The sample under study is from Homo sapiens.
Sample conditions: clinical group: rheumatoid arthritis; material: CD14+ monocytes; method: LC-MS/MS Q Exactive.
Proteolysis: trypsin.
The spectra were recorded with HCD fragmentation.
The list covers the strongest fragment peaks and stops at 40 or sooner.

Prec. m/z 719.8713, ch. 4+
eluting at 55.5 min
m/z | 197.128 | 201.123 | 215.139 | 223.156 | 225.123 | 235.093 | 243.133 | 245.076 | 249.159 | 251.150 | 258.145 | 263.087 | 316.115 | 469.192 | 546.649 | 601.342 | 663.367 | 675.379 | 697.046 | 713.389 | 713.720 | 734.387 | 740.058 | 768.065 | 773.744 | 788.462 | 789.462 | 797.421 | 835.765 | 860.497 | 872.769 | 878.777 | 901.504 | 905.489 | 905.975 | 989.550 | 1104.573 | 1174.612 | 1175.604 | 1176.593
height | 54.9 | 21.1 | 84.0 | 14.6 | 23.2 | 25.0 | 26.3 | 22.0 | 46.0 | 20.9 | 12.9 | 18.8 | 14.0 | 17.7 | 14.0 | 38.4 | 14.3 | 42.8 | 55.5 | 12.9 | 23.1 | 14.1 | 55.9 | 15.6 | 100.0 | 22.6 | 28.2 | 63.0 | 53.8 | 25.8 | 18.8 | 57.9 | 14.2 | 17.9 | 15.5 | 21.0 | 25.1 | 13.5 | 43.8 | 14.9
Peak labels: int SL = 201.123; a2 = 215.139; b2-H2O = 225.123; b2 = 243.133; int ED = 245.076; int EDA = 316.115; b4-H2O = 469.192; y15^3 = 601.342; y17^3 = 663.367; y18^3 = 697.046; y19^3 = 740.058; y20^3 = 773.744; y21^3 = 797.421; y22^3 = 835.765; y23^3 = 878.777; y15^2 = 901.504
Proposed sequence: ELEDATETADAMNREVSSLKNKLRR
Estimated confidence: 0.90
Mods: none | Chemical formula: C117H202N38O44S | Theoretical neutral mass: 2875.4458 Da | Precursor mass error: +3.6 ppm | Explained intensity: 54% | Species: Homo sapiens | Observed mass: 2875.456 Da | Order not fixed by the main ion series: E1-L2, A9-D10, A11-R25